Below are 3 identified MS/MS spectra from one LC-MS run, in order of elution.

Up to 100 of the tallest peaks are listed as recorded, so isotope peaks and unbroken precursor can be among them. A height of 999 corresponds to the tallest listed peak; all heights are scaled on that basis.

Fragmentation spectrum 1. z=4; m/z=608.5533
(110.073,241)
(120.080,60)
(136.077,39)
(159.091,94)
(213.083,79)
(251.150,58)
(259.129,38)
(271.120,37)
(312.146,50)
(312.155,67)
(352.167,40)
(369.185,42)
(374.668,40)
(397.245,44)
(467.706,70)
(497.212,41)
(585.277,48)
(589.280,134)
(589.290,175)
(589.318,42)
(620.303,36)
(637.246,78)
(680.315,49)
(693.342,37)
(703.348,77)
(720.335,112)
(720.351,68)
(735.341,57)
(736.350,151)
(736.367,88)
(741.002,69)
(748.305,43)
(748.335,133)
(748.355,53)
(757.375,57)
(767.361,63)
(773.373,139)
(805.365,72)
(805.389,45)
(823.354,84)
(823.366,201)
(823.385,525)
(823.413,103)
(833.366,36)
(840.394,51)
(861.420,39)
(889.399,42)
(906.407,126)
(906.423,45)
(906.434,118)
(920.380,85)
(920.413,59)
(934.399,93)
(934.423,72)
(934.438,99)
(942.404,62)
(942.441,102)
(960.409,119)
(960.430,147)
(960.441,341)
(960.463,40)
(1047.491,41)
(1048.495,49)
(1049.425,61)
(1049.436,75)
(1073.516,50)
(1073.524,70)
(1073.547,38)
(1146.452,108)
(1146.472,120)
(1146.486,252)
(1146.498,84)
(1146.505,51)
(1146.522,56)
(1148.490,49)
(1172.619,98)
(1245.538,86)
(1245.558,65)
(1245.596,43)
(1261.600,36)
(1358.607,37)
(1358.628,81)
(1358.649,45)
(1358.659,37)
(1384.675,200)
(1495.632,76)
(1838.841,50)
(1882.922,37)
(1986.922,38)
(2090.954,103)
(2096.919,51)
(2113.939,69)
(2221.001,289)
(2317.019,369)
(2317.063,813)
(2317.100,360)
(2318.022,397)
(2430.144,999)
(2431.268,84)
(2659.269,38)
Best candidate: AYLSLPSNNLSHSLWEQLCAQG [0.90]
Theoretical neutral mass: 2430.1638 Da; Share of listed intensity explained: 11%
Assignments: 110.073 is imm(H), 1384.675 is b13, 736.350 is y13 2+, 748.335 is y7, 942.441 is y17 2+, 159.091 is imm(W), 934.399 is y8, 1048.495 is y9 isotope, 1047.491 is y9, 960.463 is b9, 136.077 is imm(Y), 1073.547 is b10, 1358.607 is y12

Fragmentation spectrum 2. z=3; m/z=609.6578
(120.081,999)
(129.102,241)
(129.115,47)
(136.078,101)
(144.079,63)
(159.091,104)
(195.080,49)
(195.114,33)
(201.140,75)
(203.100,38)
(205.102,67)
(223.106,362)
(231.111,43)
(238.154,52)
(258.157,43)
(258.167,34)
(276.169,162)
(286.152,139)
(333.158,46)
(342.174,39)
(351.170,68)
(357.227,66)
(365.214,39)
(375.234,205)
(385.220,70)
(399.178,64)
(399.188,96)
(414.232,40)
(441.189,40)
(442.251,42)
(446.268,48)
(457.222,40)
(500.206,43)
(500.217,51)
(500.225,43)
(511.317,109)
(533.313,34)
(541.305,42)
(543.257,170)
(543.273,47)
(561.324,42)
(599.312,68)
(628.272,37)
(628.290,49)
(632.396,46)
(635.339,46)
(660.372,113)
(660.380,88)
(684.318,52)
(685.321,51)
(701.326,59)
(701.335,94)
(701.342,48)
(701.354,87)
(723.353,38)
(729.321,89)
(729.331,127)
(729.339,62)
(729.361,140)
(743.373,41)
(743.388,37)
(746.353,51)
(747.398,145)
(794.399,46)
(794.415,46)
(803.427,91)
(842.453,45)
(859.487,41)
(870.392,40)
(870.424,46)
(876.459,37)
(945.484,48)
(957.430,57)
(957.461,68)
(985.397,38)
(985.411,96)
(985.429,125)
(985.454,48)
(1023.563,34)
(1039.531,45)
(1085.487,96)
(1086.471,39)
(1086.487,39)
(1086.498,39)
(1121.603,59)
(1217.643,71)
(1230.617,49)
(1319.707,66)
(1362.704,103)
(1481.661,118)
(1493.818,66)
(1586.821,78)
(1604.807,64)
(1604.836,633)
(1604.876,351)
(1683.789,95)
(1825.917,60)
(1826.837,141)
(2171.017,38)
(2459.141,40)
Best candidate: FKVWVQAFKVEGGQFG [0.99]
Theoretical neutral mass: 1825.9515 Da; Share of listed intensity explained: 34%
Assignments: 120.081 is imm(F), 223.106 is y2, 1604.876 is b14, 375.234 is b3, 276.169 is b2, 159.091 is imm(W), 660.380 is b5, 1586.821 is b14-H2O, 385.220 is internal-VWV, 351.170 is y3, 357.227 is b3-H2O, 632.396 is a5, 333.158 is y3-H2O, 794.415 is b14-NH3 2+, 842.453 is b7-NH3, 1039.531 is y10, 258.157 is b2-H2O, 561.324 is b4, 859.487 is b7, 414.232 is internal-KVEG, 876.459 is b15 2+

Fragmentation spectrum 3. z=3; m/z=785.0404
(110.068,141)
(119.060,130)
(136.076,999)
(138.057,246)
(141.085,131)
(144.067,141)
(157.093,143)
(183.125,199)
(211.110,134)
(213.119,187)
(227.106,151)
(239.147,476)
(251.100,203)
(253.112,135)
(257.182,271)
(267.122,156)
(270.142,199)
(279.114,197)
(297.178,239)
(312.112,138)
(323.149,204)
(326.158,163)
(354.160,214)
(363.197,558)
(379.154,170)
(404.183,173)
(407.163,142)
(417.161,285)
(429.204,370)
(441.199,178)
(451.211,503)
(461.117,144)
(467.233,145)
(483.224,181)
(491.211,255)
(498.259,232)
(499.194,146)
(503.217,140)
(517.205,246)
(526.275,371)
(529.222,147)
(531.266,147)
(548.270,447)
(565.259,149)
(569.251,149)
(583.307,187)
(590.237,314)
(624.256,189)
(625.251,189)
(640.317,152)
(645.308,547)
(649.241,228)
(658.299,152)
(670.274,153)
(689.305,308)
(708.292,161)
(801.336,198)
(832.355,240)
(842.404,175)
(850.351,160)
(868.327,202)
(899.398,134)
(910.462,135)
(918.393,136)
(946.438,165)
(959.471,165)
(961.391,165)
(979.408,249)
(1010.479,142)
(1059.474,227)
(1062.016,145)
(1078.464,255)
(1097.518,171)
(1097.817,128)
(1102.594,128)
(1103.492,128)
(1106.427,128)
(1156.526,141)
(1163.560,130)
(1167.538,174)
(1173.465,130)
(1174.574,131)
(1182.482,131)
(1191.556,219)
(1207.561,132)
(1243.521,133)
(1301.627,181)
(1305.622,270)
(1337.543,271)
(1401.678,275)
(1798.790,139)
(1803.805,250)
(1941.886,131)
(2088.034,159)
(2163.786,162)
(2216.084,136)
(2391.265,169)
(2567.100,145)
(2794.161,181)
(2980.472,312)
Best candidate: EPYPAEYEVINQFQPPPAYT [0.90]
Theoretical neutral mass: 2352.0950 Da; Share of listed intensity explained: 19%
Assignments: 136.076 is imm(Y), 451.211 is y4, 548.270 is y5, 1305.622 is b11, 1078.464 is b9, 979.408 is b8, 832.355 is b7-H2O, 1191.556 is b10, 354.160 is y3, 961.391 is b8-H2O, 850.351 is b7, 227.106 is b2, 1163.560 is a10

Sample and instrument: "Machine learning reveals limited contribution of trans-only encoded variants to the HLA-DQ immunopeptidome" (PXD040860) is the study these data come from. Organism: Homo sapiens. Sample details: run type: fraction series; strain: IHW09061; material: HLA-homozygous B lymphoblastoid cells; medium: RPMI with 15% fetal bovine serum and sodium pyruvate; extract: HLA-DQ-bound peptides (SPVL3 antibody affinity eluate); fraction: RP-HPLC fraction 24. Digestion protocol: none (no protease). Measurements were performed with TripleTOF 5600 as the instrument.